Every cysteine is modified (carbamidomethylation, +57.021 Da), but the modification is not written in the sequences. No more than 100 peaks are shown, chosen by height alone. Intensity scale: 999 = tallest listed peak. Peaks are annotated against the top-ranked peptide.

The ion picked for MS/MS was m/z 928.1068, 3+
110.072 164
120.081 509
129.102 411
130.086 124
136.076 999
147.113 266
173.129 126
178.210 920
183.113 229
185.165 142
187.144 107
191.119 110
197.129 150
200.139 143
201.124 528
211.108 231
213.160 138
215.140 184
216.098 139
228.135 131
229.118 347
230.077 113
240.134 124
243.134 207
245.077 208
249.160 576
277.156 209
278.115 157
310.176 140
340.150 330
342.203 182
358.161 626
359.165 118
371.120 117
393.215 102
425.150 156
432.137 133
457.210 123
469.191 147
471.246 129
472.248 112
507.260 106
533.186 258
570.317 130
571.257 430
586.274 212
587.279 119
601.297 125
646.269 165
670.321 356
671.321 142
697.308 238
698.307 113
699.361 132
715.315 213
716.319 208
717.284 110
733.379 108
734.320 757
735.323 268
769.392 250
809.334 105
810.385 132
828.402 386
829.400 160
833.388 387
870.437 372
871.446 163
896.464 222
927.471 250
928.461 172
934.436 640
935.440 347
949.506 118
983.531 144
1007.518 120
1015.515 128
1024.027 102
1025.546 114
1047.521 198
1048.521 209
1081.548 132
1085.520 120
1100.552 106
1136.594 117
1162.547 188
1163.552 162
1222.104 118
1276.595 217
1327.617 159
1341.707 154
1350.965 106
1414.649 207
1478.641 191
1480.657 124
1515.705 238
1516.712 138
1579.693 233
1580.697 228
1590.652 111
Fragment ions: 147.113 is y1 +K, 310.176 is y2 +Y, 457.210 is y3 +M[Oxidation], 571.257 is y4 +N, 734.320 is y5 +Y, 833.388 is y6 +V, 934.436 is y7 +T, 1047.521 is y8 +L, 1162.547 is y9 +D, 1276.595 is y10 +N, 1478.641 is y12 +SD, 1579.693 is y13 +T, 229.118 is b2 +EV, 358.161 is b3 +E, 471.246 is b4 +L, 586.274 is b5 +D, 715.315 is b6 +E, 828.402 is b7 +L, 129.102 is y1-H2O, 130.086 is y1-NH3, 393.215 is y3-CH4SO, 507.260 is y4-CH4SO, 670.321 is y5-CH4SO, 769.392 is y6-CH4SO, 870.437 is y7-CH4SO, 983.531 is y8-CH4SO, 1327.617 is y11-CH4SO, 1414.649 is y12-CH4SO, 1515.705 is y13-CH4SO, 211.108 is b2-H2O, 340.150 is b3-H2O, 697.308 is b6-H2O, 810.385 is b7-H2O, 201.124 is a2, 185.165 is internal LV-CO, 187.144 is internal IT-CO, 197.129 is internal IT-H2O, 213.160 is internal LV, 215.140 is internal IT, 230.077 is internal DN, 243.134 is internal EL, 245.077 is internal DE, 249.160 is internal YI-CO, 277.156 is internal YI, 278.115 is internal YN, 342.203 is internal VEL, 425.150 is internal YNM[Oxidation], 432.137 is internal SDND, 136.076 is Imm-Y, 359.165 is b3 13C, 587.279 is b5 13C, 671.321 is y5-CH4SO 13C, 698.307 is b6-H2O 13C, 735.323 is y5 13C, 829.400 is b7 13C, 871.446 is y7-CH4SO 13C, 935.440 is y7 13C, 1048.521 is y8 13C, 1163.552 is y9 13C, 1516.712 is y13-CH4SO 13C, 1580.697 is y13 13C
Putative peptide: EVELDELVYITSDNDLTVYNM[Oxidation]YK 99%
Error: +1.5 ppm
Bond coverage: 18 of 22
Order not shown by the fragments: E1-V2, V8-I10, S12-D13

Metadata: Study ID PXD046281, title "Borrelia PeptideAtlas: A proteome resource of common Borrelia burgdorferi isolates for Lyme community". Origin (species): Borreliella burgdorferi. Recorded for this sample: run type: fraction series; strain: B31-5A4; extract: total proteome, high pH reversed-phase fractionation; fraction: fraction 14.